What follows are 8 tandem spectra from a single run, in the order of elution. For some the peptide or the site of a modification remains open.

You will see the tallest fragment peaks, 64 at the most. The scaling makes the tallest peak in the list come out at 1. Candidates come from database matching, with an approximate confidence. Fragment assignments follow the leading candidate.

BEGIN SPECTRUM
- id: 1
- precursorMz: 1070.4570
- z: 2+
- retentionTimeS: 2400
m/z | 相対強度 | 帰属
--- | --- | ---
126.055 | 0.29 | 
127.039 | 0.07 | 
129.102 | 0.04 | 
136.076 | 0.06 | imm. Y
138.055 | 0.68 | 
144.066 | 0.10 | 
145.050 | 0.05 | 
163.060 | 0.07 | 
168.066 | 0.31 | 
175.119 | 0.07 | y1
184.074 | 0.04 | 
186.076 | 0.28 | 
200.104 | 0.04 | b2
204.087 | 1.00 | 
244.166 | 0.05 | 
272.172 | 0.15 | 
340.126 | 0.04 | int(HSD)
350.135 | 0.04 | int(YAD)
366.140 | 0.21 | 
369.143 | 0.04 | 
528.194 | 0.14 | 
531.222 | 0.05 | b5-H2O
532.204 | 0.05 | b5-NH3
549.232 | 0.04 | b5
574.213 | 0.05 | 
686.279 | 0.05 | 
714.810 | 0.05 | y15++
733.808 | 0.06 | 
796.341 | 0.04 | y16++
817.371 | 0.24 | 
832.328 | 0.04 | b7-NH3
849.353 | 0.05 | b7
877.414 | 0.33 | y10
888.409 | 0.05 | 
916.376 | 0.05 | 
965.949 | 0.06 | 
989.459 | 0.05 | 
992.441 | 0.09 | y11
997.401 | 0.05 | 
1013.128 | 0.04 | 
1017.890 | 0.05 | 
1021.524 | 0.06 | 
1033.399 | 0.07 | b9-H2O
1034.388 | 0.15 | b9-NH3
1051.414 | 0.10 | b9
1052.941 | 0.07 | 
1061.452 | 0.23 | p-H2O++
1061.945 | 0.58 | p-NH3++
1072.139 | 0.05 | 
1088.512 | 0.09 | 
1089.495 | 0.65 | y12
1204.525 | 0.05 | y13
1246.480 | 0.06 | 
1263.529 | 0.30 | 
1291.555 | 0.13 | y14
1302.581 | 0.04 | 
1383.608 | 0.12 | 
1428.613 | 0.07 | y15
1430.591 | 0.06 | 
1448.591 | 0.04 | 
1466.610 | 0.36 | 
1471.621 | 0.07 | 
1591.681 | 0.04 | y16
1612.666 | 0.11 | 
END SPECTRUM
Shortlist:
- QAYADYHSDPN[+0.9840]GGSASAGQSR	0.90
PTMs: deamidation on N11 | Calculated mass: 2138.8890 Da | Precursor mass error: +4.9 ppm | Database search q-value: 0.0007 | Precursor neutral mass: 2138.899 Da | Residues whose order the peaks leave open: Q1-A2, Y3-D5, G12-S20

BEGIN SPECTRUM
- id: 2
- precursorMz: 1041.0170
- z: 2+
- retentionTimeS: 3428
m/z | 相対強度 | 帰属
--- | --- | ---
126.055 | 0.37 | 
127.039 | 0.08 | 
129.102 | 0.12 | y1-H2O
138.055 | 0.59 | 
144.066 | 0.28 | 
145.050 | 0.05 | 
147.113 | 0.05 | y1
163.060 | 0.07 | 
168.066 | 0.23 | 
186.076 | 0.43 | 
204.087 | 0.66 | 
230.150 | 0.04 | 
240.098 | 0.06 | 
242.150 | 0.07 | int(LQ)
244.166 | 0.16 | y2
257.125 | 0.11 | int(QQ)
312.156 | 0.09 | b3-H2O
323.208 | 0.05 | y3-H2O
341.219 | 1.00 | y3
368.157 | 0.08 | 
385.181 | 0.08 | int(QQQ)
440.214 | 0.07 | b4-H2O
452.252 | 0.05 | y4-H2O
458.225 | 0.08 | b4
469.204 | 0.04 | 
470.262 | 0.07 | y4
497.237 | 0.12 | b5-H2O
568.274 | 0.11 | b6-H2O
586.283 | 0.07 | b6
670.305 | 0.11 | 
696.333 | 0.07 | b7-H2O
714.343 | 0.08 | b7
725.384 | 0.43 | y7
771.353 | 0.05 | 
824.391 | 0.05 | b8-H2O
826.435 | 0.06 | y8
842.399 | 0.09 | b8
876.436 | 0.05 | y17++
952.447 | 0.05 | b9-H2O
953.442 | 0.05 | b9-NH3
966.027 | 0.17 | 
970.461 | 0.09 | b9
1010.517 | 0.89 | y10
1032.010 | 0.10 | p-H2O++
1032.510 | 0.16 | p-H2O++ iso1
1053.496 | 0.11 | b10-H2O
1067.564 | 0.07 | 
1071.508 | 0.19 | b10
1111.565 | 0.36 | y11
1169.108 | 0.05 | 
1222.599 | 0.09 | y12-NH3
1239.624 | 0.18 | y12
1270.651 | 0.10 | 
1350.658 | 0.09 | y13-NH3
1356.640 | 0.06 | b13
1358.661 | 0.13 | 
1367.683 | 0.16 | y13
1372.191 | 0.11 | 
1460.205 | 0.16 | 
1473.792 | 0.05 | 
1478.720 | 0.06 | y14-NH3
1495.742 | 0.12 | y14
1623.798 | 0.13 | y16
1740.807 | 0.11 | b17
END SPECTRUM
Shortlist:
- ESLQGAQQQTPSTPSAEPPK	0.99
PTMs: none | Calculated mass: 2080.0073 Da | Precursor mass error: +5.8 ppm | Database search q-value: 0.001 | Precursor neutral mass: 2080.019 Da | Termini: one end was not made by the enzyme | Residues whose order the peaks leave open: E1-L3, G5-A6, P11-S12, P14-A16

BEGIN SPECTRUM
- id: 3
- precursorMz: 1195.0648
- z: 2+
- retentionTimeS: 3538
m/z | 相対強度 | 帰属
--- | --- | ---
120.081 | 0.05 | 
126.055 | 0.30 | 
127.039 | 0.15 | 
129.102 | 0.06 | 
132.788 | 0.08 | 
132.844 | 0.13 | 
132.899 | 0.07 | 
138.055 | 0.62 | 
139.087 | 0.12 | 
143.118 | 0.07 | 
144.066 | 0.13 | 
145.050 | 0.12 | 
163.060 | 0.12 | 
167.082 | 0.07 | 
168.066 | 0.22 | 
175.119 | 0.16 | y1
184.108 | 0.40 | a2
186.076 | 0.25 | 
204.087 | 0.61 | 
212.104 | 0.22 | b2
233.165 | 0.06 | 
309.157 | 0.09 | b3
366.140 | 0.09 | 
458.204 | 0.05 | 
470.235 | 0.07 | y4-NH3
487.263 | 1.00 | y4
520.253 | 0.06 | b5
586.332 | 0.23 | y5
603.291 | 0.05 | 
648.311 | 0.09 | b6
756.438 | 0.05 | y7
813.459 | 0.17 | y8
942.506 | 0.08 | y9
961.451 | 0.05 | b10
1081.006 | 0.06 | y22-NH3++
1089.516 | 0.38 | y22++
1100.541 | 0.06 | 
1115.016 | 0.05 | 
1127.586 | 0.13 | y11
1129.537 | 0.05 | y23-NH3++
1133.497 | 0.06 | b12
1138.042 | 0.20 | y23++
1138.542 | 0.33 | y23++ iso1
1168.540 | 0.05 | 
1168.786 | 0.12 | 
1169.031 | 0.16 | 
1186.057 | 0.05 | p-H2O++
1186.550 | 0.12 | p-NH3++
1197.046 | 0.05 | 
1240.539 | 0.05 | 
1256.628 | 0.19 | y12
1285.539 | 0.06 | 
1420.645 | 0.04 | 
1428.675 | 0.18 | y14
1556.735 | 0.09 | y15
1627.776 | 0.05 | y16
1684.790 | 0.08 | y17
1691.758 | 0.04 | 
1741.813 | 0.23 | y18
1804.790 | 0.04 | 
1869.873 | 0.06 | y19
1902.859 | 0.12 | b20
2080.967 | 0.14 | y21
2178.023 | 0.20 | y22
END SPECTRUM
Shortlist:
- [+57.0215]-GPPPNQGGAQGDEGQEGGIVPSQR	0.85
PTMs: carbamidomethylation on the N-terminus | Calculated mass: 2388.1054 Da | Precursor mass error: +4.0 ppm | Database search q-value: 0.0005 | Precursor neutral mass: 2388.115 Da | Residues whose order the peaks leave open: P4-N5, G11-D12, G14-Q15, G18-I19, P21-Q23

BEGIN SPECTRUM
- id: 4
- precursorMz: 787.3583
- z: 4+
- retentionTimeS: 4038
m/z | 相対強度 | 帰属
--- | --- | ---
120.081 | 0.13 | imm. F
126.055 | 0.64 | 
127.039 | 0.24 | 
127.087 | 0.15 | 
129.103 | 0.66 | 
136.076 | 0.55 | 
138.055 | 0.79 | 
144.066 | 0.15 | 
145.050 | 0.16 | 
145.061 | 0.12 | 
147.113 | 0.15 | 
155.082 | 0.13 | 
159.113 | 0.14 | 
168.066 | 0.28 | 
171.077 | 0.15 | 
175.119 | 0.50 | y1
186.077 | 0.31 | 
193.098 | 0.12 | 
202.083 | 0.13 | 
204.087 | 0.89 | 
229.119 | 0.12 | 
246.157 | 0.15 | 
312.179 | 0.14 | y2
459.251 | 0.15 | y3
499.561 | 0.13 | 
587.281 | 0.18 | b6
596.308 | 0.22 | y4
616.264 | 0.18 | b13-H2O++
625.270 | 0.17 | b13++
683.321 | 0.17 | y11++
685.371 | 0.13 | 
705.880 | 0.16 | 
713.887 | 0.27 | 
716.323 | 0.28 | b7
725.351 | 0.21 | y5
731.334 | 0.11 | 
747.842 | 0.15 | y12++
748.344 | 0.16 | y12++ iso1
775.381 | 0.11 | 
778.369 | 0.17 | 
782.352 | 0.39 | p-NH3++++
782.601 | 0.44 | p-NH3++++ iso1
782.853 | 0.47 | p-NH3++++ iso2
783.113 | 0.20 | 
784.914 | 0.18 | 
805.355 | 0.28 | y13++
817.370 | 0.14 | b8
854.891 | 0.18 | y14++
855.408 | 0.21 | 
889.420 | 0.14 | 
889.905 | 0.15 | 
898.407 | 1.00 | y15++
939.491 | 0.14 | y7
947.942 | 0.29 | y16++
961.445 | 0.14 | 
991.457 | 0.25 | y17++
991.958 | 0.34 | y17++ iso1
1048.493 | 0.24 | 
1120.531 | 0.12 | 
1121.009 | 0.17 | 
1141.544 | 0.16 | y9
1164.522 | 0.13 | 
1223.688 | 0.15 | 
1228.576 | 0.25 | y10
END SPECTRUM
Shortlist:
- KNESGAETSGSNSVSVDEHSSDTIEHFHR picked at isotope +3	0.65
- KNESGAETSGSN[+0.9840]SVSVDEHSSDTIEHFHR picked at isotope +2	0.30
A deamidated peptide is hard to tell from a heavier isotope of the unmodified one.
Precursor neutral mass: 3145.404 Da (M+3 peak)

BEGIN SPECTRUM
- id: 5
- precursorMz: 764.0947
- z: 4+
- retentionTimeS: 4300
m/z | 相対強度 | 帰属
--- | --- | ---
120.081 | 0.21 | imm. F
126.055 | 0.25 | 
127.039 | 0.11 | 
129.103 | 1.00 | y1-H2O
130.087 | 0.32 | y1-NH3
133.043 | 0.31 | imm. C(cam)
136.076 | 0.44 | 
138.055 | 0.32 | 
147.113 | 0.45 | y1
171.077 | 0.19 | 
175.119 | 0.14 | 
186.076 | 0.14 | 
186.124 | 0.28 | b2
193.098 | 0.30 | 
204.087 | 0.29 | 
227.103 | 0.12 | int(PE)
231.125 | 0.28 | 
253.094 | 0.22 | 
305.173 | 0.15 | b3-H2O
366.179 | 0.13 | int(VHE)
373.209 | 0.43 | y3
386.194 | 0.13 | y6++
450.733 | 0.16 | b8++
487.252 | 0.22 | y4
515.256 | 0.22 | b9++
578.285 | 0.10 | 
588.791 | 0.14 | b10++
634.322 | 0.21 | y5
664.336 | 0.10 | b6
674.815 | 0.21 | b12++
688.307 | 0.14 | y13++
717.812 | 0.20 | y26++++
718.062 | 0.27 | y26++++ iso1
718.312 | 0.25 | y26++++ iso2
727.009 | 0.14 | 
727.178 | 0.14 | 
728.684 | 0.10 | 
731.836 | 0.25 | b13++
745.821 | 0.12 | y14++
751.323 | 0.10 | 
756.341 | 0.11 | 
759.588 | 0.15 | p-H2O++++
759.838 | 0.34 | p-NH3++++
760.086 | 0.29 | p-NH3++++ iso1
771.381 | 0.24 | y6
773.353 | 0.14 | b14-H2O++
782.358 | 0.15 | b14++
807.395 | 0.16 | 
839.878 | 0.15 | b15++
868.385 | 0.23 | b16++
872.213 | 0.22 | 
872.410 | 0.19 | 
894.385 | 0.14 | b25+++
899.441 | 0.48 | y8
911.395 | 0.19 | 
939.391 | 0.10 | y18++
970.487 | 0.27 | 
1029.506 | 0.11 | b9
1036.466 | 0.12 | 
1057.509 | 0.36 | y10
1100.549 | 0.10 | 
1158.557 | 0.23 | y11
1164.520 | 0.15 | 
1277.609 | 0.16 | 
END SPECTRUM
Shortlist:
- GKHGFHVHEFGDNTN[+0.9840]GC[+57.0215]TSAGAHFNPEK	0.99
PTMs: deamidation on N15 and carbamidomethylation on C17 | Calculated mass: 3052.3271 Da | Precursor mass error: +7.4 ppm | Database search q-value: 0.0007 | Precursor neutral mass: 3052.350 Da | Residues whose order the peaks leave open: G1-K2, H3-H6, V7-H8, G11-D12, S19-A20, G21-A22, P26-E27

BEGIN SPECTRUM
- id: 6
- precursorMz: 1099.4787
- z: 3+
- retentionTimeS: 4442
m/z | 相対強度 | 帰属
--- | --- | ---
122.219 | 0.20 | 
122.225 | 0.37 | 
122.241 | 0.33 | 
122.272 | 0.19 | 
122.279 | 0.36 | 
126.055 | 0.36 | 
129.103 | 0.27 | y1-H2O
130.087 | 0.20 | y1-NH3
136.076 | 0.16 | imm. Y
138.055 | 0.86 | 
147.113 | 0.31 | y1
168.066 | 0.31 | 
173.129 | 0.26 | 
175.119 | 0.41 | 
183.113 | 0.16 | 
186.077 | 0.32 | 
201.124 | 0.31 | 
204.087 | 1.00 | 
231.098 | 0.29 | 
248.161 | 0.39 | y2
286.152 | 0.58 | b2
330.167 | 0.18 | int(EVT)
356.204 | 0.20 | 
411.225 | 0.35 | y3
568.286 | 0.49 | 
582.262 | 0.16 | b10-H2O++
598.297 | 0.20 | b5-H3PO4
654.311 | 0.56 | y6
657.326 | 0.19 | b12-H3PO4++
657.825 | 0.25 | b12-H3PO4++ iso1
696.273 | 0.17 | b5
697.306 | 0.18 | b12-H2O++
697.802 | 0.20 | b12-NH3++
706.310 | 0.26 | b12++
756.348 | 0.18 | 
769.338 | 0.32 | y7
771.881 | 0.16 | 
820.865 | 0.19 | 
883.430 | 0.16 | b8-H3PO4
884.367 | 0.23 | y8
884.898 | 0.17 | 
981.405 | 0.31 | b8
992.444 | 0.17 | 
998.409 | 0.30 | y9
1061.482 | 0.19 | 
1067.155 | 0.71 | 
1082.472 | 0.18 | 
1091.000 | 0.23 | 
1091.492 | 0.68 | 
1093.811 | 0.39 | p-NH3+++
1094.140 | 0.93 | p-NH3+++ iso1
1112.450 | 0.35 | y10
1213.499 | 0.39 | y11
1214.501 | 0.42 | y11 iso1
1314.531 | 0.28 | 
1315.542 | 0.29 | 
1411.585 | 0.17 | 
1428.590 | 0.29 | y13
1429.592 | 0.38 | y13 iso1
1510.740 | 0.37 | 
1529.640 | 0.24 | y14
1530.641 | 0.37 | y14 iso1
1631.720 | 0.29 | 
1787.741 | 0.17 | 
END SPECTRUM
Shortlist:
- RES[+79.9663]KDGEVTVTEVEQTNTTNNDDGGEYTK	0.90
PTMs: phosphorylation on S3 | Calculated mass: 3295.4001 Da | Precursor mass error: +4.3 ppm | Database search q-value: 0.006 | Precursor neutral mass: 3295.414 Da | Residues whose order the peaks leave open: R1-E2, S3-D5, G6-V8, T9-E12, V13-Q15, N17-T18, G24-E26

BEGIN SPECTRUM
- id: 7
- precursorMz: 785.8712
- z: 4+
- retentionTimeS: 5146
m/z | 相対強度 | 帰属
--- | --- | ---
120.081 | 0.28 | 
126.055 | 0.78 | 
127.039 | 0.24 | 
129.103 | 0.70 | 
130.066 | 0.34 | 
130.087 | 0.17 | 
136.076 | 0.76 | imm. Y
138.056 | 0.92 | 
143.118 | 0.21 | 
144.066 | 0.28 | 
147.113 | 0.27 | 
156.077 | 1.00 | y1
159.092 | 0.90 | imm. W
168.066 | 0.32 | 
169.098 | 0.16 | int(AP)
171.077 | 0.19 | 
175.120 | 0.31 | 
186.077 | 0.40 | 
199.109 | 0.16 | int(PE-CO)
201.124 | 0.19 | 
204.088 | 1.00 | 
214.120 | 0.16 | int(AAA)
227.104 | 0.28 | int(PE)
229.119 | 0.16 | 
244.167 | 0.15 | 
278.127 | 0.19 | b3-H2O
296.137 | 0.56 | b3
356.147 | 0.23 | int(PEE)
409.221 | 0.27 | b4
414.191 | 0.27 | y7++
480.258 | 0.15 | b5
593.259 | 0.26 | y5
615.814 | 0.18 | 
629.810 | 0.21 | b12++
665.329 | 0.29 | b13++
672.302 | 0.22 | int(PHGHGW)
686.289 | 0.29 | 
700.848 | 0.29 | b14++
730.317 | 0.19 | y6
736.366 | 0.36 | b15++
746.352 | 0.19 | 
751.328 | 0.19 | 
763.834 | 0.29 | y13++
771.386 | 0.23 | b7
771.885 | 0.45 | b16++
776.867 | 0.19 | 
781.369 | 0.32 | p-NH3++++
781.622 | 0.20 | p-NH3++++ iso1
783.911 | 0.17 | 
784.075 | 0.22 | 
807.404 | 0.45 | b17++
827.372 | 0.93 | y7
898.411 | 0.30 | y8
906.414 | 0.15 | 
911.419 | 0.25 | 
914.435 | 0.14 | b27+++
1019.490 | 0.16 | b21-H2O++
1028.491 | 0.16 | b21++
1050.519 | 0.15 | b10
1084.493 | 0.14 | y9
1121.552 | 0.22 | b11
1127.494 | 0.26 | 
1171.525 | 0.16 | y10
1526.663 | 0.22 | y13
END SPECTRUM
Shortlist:
- ASHLAQYHAAAHAAAAAPEESWAPHGHGWH picked at isotope +1	0.99
PTMs: none | Calculated mass: 3138.4346 Da | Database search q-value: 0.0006 | Precursor neutral mass: 3139.456 Da (M+1 peak) | Residues whose order the peaks leave open: A1-H3, Q6-Y7, H8-A10, P18-E20, G26-H27, G28-W29

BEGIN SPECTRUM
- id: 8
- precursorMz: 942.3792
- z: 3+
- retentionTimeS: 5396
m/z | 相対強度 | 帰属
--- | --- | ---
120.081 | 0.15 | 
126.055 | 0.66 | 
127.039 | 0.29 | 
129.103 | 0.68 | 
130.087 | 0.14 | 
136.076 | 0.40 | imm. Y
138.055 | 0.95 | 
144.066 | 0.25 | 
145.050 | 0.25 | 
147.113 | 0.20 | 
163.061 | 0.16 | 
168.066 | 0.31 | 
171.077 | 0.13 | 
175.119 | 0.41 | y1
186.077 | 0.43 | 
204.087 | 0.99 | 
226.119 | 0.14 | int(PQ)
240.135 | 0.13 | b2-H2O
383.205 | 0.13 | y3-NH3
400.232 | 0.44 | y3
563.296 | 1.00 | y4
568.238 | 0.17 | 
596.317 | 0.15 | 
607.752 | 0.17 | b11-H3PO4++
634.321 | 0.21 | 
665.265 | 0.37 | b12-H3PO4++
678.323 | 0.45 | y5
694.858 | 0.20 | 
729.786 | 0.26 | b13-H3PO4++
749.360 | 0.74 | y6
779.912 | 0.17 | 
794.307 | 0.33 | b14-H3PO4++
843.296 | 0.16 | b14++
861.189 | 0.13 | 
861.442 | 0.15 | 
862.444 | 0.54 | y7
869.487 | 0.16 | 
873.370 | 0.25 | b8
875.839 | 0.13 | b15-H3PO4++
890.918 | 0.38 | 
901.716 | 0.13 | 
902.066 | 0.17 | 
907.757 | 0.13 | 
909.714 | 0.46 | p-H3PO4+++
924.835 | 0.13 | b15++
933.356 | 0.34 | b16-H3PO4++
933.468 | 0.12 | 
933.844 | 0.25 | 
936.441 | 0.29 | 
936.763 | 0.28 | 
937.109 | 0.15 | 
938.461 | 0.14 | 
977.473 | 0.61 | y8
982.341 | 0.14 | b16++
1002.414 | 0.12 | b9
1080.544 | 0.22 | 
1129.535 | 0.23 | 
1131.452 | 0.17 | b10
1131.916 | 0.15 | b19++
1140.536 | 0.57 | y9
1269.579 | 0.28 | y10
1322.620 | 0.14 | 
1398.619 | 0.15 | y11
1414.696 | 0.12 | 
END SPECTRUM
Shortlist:
- KEGDRGDDEET[+79.9663]DEEYDLADYPQR	0.98
PTMs: phosphorylation on T11 | Calculated mass: 2824.0985 Da | Precursor mass error: +6.1 ppm | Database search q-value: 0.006 | Precursor neutral mass: 2824.116 Da | Residues whose order the peaks leave open: K1-D8, T11-D12, P21-Q22

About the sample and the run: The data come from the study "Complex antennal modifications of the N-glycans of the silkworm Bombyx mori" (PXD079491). Taxonomy: Bombyx mori. Conditions of this sample: extract: HILIC glycopeptide enrichment, trypsin in-solution digest. The protease here was trypsin. Fragmentation: HCD; instrument: Q Exactive HF.